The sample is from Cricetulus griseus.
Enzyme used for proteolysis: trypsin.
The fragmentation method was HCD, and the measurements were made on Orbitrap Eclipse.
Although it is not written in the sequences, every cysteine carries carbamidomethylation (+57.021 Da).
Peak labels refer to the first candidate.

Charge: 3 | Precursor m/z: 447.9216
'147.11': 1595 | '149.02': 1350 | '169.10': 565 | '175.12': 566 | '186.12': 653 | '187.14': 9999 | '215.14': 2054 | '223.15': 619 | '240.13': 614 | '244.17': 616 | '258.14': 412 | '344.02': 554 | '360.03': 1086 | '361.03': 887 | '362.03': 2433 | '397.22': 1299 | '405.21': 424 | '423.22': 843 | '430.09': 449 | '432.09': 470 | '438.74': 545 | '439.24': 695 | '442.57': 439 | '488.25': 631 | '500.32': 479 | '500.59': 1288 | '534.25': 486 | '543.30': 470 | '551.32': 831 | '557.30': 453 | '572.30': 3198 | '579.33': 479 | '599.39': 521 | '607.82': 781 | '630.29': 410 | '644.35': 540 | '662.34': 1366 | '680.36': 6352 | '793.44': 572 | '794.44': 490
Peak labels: 147.11 y1 +K, 244.17 y2 +P, 500.32 y4 +QK, 599.39 y5 +V, 543.30 y9 2+, 186.12 b2 +GK, 630.29 b6, 169.10 b2-NH3, 240.13 b3-NH3
Possible sequences:
1) GKAPEM(ox)IVQKPK [0.90]
Modifications: oxidation on M6 | Monoisotopic mass: 1340.7486 Da | Precursor mass error: -4.2 ppm | Intensity explained: 12% | Cleavages seen: 7 of 11 | Order not shown by the fragments: G1-K2, P4-M6, Q9-K10
Likely interfering peptide: TIEKFEK (2+, m/z 447.75): 215.14 b2, 423.22 y3, 551.32 y4, 680.36 y5, 793.44 y6